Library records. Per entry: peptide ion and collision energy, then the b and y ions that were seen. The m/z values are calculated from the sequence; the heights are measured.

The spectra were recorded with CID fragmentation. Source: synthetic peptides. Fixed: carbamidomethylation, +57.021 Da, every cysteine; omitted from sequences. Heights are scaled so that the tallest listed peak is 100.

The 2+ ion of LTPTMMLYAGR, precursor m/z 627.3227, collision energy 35
picco 215.139: 2 = b_2, picco 303.178: 2 = y_3, picco 466.241: 5 = y_4, picco 520.257: 100 = y_9²⁺, picco 544.280: 2 = b_5, picco 570.781: 1 = y_10²⁺
picco 579.325: 3 = y_5, picco 710.365: 4 = y_6, picco 788.404: 3 = b_7, picco 841.406: 2 = y_7, picco 951.468: 2 = b_8, picco 1039.506: 11 = y_9

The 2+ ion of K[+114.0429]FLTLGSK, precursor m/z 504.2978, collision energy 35
picco 147.113: 3 = y_1, picco 234.145: 6 = y_2, picco 291.166: 34 = y_3, picco 359.218: 1 = b_5²⁺, picco 383.229: 1 = y_7²⁺, picco 390.214: 41 = b_2
picco 404.250: 23 = y_4, picco 604.345: 11 = b_4, picco 618.382: 100 = y_6, picco 717.429: 21 = b_5, picco 765.451: 25 = y_7, picco 774.451: 7 = b_6
picco 861.483: 9 = b_7

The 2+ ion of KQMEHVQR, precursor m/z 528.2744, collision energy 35
picco 175.119: 13 = y_1, picco 257.161: 7 = b_2, picco 270.156: 3 = y_4²⁺, picco 303.178: 14 = y_2, picco 327.655: 1 = b_5²⁺, picco 377.189: 4 = b_6²⁺
picco 388.201: 7 = b_3, picco 400.198: 4 = y_6²⁺, picco 402.246: 16 = y_3, picco 441.219: 5 = b_7²⁺, picco 464.227: 54 = y_7²⁺, picco 517.244: 14 = b_4
picco 539.305: 41 = y_4, picco 654.303: 9 = b_5, picco 668.347: 30 = y_5, picco 753.371: 13 = b_6, picco 799.388: 100 = y_6, picco 881.430: 17 = b_7
picco 927.447: 57 = y_7

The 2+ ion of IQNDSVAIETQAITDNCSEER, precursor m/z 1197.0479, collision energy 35
picco 471.220: 4 = b_4, picco 520.236: 4 = y_4, picco 558.252: 2 = b_5, picco 597.756: 2 = y_10²⁺, picco 657.320: 4 = b_6, picco 661.786: 4 = y_11²⁺
picco 680.267: 5 = y_5, picco 712.310: 4 = y_12²⁺, picco 728.357: 7 = b_7, picco 794.310: 30 = y_6, picco 833.373: 2 = y_14²⁺, picco 841.441: 9 = b_8
picco 868.891: 2 = y_15²⁺, picco 909.337: 19 = y_7, picco 970.484: 9 = b_9, picco 1010.384: 100 = y_8, picco 1071.532: 7 = b_10, picco 1076.477: 2 = y_19²⁺
picco 1123.468: 37 = y_9, picco 1140.506: 11 = y_20²⁺, picco 1270.627: 16 = b_12, picco 1322.564: 16 = y_11, picco 1383.711: 32 = b_13, picco 1423.612: 46 = y_12
picco 1484.759: 9 = b_14, picco 1552.654: 61 = y_13, picco 1599.786: 11 = b_15, picco 1665.738: 25 = y_14, picco 1736.776: 44 = y_15, picco 1835.844: 7 = y_16
picco 1922.876: 7 = y_17

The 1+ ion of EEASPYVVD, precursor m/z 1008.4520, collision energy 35
picco 330.130: 2 = b_3, picco 332.182: 2 = y_3, picco 592.298: 58 = y_5, picco 677.278: 9 = b_6, picco 679.330: 15 = y_6, picco 750.367: 6 = y_7
picco 776.346: 71 = b_7, picco 875.415: 100 = b_8